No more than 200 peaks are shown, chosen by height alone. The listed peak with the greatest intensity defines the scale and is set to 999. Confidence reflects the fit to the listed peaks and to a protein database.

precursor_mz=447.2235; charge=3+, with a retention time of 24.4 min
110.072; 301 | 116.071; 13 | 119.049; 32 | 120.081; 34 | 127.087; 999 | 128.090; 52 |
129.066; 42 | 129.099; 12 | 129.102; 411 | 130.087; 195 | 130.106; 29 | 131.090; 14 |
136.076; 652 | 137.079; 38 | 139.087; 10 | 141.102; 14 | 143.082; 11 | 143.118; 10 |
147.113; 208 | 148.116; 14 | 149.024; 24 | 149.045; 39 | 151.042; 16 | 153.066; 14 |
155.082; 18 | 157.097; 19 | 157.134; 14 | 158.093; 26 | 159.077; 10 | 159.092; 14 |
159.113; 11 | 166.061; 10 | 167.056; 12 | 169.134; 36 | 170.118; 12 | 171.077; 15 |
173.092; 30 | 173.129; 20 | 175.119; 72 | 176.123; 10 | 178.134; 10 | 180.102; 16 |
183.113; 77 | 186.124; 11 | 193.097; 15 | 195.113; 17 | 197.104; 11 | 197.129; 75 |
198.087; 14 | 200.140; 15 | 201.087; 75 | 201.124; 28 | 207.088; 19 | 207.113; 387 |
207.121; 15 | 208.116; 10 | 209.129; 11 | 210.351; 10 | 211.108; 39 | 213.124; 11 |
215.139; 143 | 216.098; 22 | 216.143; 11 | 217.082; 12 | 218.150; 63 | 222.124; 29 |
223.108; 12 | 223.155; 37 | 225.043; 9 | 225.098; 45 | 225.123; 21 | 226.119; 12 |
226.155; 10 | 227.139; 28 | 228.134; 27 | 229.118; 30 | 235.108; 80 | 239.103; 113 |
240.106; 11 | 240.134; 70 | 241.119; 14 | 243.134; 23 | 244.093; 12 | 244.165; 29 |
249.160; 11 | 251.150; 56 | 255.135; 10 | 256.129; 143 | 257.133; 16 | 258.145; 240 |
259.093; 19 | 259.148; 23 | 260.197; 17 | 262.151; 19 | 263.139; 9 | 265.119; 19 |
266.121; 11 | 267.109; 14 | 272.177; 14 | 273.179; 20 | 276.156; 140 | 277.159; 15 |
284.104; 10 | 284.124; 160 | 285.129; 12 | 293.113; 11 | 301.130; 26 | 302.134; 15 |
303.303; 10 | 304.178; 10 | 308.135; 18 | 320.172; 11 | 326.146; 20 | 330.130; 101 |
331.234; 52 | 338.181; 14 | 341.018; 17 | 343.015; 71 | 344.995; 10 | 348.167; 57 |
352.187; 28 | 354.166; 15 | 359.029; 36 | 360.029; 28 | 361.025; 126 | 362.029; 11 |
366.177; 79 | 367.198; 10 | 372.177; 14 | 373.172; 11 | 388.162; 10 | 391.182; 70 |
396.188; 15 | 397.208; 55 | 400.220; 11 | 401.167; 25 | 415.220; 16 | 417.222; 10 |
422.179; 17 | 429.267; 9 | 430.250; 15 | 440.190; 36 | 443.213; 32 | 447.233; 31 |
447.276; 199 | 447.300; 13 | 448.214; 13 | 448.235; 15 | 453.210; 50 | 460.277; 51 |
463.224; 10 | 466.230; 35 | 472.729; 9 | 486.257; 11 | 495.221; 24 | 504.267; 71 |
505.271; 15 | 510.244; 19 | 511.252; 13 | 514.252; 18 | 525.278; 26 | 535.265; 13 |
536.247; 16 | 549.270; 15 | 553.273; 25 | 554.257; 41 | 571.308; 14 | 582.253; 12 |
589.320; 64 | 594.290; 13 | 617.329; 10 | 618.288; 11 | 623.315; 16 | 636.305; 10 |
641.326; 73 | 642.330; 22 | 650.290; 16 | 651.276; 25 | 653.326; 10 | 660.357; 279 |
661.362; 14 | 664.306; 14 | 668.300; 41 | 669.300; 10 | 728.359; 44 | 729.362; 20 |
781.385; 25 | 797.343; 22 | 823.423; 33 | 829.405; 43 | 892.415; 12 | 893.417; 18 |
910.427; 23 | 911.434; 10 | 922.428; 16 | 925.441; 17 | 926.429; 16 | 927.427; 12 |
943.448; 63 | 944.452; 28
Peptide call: (+57.02)-PEINTSHLDEK
Certainty: 0.80
Could also be: PE(+57.02)INTSHLDEK (0.05)
Source protein: Isopentenyl-diphosphate Delta-isomerase 1 (Idi1, P58044)
Neutral mass: 1338.649 Da
Explained peaks (top candidate): 127.087 (a1); 129.102 (y1-H2O); 110.072 (imm H); 258.145 (y2-H2O); 147.113 (y1); 130.087 (y1-NH3); 284.124 (b2); 256.129 (a2); 276.156 (y2); 366.177 (internal-HLD); 641.326 (y5); 504.267 (y4); 391.182 (y3); 943.448 (y8); 397.208 (b3); 128.090 (a1 13C); 453.210 (internal-SHLD); 728.359 (y6); 829.405 (y7); 440.190 (internal-NTSH); 466.230 (b8-H2O^2); 130.106 (y1-H2O 13C); 944.452 (y8 13C); 495.221 (internal-HLDE); 259.148 (y2-H2O 13C); 642.330 (y5 13C); 326.146 (internal-TSH); 729.362 (y6 13C); 155.082 (b1); 308.135 (internal-TSH-H2O); 925.441 (y8-H2O); 623.315 (y5-H2O); 257.133 (a2 13C); 926.429 (y8-NH3); 277.159 (y2 13C); 505.271 (y4 13C); 148.116 (y1 13C); 131.090 (y1-NH3 13C); 338.181 (internal-SHL); 594.290 (b5-H2O); 927.427 (y8-NH3 13C); 285.129 (b2 13C); 373.172 (y3-H2O); 320.172 (internal-SHL-H2O); 486.257 (y4-H2O); 463.224 (y8-H2O^2)

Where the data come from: Sample: Mus musculus. Conditions of this sample: strain: C57BL/6J; material: isolated lung alveolar type 2 cells; genotype: wild type (WT/CreERT). Protease: trypsin. Tandem mass spectra were obtained on Q Exactive HF by means of HCD fragmentation.